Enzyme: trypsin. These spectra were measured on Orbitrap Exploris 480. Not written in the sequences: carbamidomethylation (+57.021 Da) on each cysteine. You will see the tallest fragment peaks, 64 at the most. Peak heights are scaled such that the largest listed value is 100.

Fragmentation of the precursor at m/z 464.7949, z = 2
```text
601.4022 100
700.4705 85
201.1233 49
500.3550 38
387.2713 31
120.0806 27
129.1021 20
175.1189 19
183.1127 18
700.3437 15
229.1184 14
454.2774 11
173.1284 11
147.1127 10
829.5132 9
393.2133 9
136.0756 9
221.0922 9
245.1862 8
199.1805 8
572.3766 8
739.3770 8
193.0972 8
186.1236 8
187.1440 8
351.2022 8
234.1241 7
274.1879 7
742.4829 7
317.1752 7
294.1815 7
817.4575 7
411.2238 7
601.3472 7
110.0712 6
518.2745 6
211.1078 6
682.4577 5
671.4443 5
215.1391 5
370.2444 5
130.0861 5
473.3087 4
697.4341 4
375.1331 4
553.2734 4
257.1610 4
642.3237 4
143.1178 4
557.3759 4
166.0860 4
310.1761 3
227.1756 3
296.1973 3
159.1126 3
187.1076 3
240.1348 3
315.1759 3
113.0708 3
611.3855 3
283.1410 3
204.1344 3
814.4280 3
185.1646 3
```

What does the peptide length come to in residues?
The peptide is 8 residues long.

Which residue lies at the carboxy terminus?
R, that is, arginine.

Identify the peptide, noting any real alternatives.
1) EVVTILVR [0.99]

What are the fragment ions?
y1+: 175.1189
int TI-CO: 187.1440
int IL-CO: 199.1805
a2+: 201.1233
b2-H2O+: 211.1078
int TI: 215.1391
int IL: 227.1756
b2+: 229.1184
y2-NH3+: 257.1610
y2+: 274.1879
b3-H2O+: 310.1761
y3-NH3+: 370.2444
y3+: 387.2713
b4-H2O+: 411.2238
y4+: 500.3550
y5+: 601.4022
y6-H2O+: 682.4577
y6+: 700.4705

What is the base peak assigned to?
The peak at m/z 601.4022 belongs to y5+, i.e. the last 5 residues (TILVR), charge 1+.